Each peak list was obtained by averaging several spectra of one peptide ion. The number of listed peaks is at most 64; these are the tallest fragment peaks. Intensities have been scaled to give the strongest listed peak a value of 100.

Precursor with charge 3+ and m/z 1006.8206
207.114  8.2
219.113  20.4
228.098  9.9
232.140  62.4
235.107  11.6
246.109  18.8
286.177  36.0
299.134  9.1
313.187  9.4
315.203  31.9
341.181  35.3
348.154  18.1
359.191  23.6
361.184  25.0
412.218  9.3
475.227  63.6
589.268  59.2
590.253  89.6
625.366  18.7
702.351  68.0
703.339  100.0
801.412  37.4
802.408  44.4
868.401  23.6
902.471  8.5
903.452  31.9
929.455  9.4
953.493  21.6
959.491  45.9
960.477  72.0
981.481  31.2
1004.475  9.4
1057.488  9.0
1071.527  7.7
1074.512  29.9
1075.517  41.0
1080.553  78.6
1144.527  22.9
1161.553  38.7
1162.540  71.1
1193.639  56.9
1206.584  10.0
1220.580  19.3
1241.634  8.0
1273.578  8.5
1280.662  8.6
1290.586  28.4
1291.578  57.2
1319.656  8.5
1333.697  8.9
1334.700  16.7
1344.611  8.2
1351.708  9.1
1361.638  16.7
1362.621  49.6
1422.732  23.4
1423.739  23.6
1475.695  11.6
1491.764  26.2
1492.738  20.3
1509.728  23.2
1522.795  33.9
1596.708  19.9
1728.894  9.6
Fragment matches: 232.14 y2+ +GR, 361.18 y3+ +E, 475.23 y4+ +N, 590.25 y5+ +N[Deamidated], 703.34 y6+ +I, 802.41 y7+ +V, 903.45 y8+ +T, 960.48 y9+ +G, 1075.52 y10+ +D, 1162.54 y11+ +S, 1291.58 y12+ +E, 1362.62 y13+ +A, 1596.71 y15+ +SF, 286.18 b3+ +TAI, 868.40 b8+, 981.48 b9+ +L, 1080.55 b10+ +V, 1193.64 b11+ +L, 1280.66 b12+ +S, 1351.71 b13+ +A, 1422.73 b14+ +A, 1057.49 y10-H2O+, 1273.58 y12-H2O+, 1344.61 y13-H2O+, 1333.70 b13-H2O+, 1491.76 b15-H2O+, 1492.74 b15-NH3+, 1206.58 b24-NH3++, 953.49 a9+, 1509.73 parent++, 207.11 int(SF-CO), 219.11 int(FA), 235.11 int(SF), 348.15 int(FAE), 1423.74 b14+ isotope
Shortlist:
1. TAIMENAHLVLSAASFAESDGTVIN[Deamidated]NEGR, 0.90
2. TAIMENAHLVLSAASFAESDGTVINN[Deamidated]EGR, 0.05
Positional isomers that this scan does not fully resolve.
Elemental formula: C127H204N36O47S
Matched intensity: 65%
Source protein: NADH-quinone oxidoreductase subunit G (nuoG, P33602)
Protein positions: 598-626

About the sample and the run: The sample was taken from Escherichia coli. Fragmentation method: HCD.